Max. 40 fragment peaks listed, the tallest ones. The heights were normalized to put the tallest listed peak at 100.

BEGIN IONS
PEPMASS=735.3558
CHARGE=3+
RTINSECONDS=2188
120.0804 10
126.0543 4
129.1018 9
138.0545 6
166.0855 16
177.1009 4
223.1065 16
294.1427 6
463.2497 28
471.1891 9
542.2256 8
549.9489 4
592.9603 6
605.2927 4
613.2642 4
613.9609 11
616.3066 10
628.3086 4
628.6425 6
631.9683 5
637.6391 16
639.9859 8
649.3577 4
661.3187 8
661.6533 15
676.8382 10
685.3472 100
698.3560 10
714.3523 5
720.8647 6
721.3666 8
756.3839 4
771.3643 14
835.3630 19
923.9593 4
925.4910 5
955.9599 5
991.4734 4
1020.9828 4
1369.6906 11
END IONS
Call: VRRGNVAGDSKNDPPM[Oxidation]EAAGF
Match probability: 90%
Modified residues: oxidation on M16
Molecular formula: C91H146N30O32S
Monoisotopic mass: 2203.0440 Da
Measured neutral mass: 2203.046 Da
Residues the ladder does not order: V1-D9, S10-D13, P14-A18
Peaks accounted for:
* 166.09 = y1
* 223.11 = y2
* 294.14 = y3
* 835.36 = y8
* 925.49 = b9
* 463.25 = b9++
* 1369.69 = b13
* 685.35 = b13++
* 955.96 = b18++
* 991.47 = b19++
* 771.36 = y8-CH4SO
* 120.08 = b2-NH3++
* 676.84 = b13-NH3++
* 471.19 = int. PPM[Oxidation]E
* 542.23 = int. PPM[Oxidation]EA
* 613.26 = int. PPM[Oxidation]EAA

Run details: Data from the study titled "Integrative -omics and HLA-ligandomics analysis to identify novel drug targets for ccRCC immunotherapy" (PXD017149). Derived from Homo sapiens. HLA ligandomics of clear cell renal cell carcinoma tumors, paired non-tumor kidney tissue and benign tissues was used to find tumor-exclusive HLA-presented peptides. These were intersected with ccRCC-enriched pathway genes from transcriptomics to propose immunotherapy targets. Experimental condition: material: tumor tissue; clinical group: clear cell renal cell carcinoma; extract: HLA class II peptides (Tü39 and L243 immunoprecipitation). The peptides were measured without protease digestion. Precursors were fragmented using HCD; instrument: LTQ Orbitrap.